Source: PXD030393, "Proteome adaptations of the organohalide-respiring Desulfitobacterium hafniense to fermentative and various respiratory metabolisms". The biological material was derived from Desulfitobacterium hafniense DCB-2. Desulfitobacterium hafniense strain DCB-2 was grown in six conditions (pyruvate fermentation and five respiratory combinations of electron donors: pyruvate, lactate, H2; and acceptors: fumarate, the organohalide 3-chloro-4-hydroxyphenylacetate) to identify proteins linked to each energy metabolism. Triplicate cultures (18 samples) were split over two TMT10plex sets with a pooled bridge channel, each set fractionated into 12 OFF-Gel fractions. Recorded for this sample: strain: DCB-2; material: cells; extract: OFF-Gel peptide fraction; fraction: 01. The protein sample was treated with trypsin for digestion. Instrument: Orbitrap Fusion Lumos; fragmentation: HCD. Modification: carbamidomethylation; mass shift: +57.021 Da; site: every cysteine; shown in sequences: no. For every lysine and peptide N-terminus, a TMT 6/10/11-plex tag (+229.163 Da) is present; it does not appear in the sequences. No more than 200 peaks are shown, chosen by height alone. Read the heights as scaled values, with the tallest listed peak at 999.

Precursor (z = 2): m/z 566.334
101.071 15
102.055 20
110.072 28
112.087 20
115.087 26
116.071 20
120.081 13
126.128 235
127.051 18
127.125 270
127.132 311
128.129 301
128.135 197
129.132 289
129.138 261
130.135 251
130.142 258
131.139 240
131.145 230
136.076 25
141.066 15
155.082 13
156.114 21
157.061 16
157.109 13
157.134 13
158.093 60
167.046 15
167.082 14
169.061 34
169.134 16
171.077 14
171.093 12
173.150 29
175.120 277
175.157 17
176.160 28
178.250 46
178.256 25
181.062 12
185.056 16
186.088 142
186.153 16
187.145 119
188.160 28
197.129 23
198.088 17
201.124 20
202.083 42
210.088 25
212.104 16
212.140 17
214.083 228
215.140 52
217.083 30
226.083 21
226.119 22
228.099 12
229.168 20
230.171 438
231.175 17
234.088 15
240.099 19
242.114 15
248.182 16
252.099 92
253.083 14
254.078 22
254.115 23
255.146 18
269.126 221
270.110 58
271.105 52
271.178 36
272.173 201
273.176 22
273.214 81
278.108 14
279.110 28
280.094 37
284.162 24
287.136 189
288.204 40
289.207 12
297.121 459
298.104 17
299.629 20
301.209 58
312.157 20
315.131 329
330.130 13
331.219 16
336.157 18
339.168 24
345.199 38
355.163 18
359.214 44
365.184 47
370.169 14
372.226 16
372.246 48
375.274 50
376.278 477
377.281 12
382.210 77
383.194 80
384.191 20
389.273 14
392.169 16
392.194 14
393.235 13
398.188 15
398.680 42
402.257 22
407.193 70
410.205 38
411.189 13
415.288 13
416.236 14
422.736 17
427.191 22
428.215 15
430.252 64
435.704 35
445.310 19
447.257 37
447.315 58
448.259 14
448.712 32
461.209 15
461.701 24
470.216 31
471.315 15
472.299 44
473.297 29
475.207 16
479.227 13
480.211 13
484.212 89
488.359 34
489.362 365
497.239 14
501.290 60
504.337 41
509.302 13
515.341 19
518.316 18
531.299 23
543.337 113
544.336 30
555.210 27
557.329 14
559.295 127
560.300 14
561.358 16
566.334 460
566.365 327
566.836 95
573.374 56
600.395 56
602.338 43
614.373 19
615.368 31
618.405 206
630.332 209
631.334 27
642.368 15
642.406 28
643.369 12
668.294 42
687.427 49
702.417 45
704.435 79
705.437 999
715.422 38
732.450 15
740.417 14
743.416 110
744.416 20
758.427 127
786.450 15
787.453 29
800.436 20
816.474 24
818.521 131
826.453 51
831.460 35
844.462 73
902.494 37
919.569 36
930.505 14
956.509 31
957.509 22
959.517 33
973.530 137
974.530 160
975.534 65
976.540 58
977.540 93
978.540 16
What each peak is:
| m/z | ion |
|---|---|
| 102.055 | immonium E |
| 112.087 | immonium R-NH3 |
| 126.128 | reporter |
| 127.125 | reporter |
| 127.132 | reporter |
| 128.129 | reporter |
| 128.135 | reporter |
| 129.132 | reporter |
| 129.138 | reporter |
| 130.135 | reporter |
| 130.142 | reporter |
| 131.139 | reporter |
| 131.145 | reporter |
| 157.109 | y1-H2O |
| 158.093 | y1-NH3 |
| 175.120 | y1 |
| 230.171 | cleaved tag |
| 231.175 | cleaved tag 13C |
| 271.178 | y2-NH3 |
| 273.214 | a1 |
| 288.204 | y2 |
| 289.207 | y2 13C |
| 301.209 | b1 |
| 372.226 | y3-NH3 |
| 402.257 | a2 |
| 416.236 | y7²⁺ |
| 430.252 | b2 |
| 531.299 | a3 |
| 557.329 | precursor-H2O²⁺ |
| 559.295 | b3 |
| 560.300 | b3 13C |
| 566.334 | precursor²⁺ |
| 566.836 | precursor²⁺ 13C |
| 573.374 | y5 |
| 602.338 | a4 |
| 630.332 | b4 |
| 631.334 | b4 13C |
| 702.417 | y6 |
| 715.422 | a5 |
| 743.416 | b5 |
| 744.416 | b5 13C |
| 816.474 | a6 |
| 826.453 | b6-H2O |
| 831.460 | y7 |
| 844.462 | b6 |
First choice: AEEAITLR, 99%
Elemental formula: C46[13C]4H87N12[15N]O16
Calculated monoisotopic mass: 1130.6498 Da
Cleavages seen: 7 of 7
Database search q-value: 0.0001
Species: Desulfitobacterium hafniense
Neutral mass: 1130.653 Da
Residues the ladder does not order: none